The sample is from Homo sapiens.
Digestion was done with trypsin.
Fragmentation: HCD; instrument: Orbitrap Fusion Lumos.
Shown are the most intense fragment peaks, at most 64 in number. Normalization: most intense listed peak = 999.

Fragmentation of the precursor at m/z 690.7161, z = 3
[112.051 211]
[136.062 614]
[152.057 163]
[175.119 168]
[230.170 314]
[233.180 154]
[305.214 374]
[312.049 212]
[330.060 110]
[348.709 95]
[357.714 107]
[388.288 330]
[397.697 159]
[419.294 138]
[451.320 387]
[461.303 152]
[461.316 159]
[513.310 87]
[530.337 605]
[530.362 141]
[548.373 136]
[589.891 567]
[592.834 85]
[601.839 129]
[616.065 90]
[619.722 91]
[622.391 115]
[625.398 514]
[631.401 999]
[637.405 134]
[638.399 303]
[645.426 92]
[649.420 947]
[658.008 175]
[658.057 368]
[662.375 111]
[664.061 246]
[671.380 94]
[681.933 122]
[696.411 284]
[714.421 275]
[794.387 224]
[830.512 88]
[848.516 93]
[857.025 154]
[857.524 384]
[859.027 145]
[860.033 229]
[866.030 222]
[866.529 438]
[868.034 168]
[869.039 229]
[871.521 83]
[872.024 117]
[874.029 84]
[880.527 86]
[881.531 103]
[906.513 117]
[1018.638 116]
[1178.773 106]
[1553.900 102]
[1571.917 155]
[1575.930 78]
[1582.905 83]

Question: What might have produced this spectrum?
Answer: (tmtpro)-RS(ph)PS(ph)PK(tmtpro)PTK(tmtpro) - high, 98%

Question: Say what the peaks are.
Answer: 451.320 -> y1, 649.420 -> y3, 1178.773 -> y5, 589.891 -> y5^2, 461.316 -> b1, 530.337 -> b2-98, 794.387 -> b4-98, 397.697 -> b4-98^2, 662.375 -> b6-98^2, 658.057 -> precursor-98^3, 305.214 -> tag ion

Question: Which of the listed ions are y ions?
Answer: y1, y3 and y5.

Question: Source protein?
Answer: RNA-binding protein with serine-rich domain 1 (RNPS1, Q15287), residues 154 to 162.

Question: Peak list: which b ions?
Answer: b1.